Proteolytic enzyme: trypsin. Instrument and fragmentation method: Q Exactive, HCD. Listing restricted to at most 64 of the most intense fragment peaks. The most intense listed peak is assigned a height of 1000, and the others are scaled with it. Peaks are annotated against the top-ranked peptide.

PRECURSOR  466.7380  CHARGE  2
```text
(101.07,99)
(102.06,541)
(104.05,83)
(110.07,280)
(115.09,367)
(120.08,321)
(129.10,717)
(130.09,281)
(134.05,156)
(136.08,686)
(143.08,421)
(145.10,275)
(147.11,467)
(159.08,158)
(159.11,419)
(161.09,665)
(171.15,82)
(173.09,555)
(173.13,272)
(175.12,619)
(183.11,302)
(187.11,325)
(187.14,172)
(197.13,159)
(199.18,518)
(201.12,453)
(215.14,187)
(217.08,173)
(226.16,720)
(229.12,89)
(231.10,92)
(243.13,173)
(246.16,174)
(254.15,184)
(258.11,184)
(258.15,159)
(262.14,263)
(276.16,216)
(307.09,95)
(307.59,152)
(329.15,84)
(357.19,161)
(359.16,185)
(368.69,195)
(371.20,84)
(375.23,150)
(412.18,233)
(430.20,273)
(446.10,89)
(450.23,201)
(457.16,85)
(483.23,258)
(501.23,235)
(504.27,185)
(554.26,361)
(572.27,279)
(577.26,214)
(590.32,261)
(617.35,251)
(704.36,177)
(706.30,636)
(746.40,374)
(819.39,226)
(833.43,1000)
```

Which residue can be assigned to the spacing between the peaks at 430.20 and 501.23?
The separation is 71.03, consistent with alanine (A) at residue mass 71.04.

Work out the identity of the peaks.
y2 = 161.09 | y3 = 262.14 | b2 = 143.08 | b4 = 359.16 | b5 = 430.20 | b6 = 501.23 | b7 = 572.27 | b5-H2O = 412.18 | b6-H2O = 483.23 | b7-H2O = 554.26 | a2 = 115.09

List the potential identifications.
AATDAAAVTAA (secure)

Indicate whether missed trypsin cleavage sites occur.
No.

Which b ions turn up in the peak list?
b2, b4, b5, b6 and b7.

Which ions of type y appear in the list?
y2 and y3.